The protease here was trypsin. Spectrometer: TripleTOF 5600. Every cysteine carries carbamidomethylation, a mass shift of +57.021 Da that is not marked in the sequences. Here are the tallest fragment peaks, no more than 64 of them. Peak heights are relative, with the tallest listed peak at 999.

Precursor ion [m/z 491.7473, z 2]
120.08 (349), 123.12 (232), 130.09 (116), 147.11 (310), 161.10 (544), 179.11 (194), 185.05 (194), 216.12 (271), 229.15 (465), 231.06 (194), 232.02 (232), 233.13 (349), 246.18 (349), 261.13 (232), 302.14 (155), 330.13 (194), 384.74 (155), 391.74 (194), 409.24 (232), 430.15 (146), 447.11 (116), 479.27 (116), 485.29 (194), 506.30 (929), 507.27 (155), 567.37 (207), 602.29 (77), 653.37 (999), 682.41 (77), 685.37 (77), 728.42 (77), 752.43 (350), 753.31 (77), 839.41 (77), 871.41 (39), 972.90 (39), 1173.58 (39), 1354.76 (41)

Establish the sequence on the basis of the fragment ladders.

In neutral form, the 2+ precursor at m/z 491.7473 has a mass of 981.480 Da.

y ladder as read from the C-terminus, with water plus a proton (19.018) as the base:
y1 147.11: +128.09 = K
y2 246.18: +99.07 = V
y3 409.24: +163.06 = Y
y4 506.30: +97.06 = P
y5 653.37: +147.07 = F
y6 752.43: +99.06 = V
Delta mass, final y ion to intact peptide (MH+): 230.06 = tentatively D + D

Series: b; read from: N-terminus; start: a proton (1.007):
b2 231.06: +230.05 = tentatively D + D
b3 330.13: +99.07 = V

What the steps support is (230.05 Da)VFPYVK; they leave the rest open.

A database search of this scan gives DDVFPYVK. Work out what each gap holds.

DD weighs 230.054, for the gap of 230.05.
Total: 981.481 Da calculated, 981.480 Da from the precursor.

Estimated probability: 99%
Fragment annotation:
147.11 → y1
246.18 → y2
409.24 → y3
506.30 → y4
653.37 → y5
752.43 → y6
231.06 → b2
330.13 → b3
130.09 → y1-NH3
229.15 → y2-NH3
120.08 → Imm-F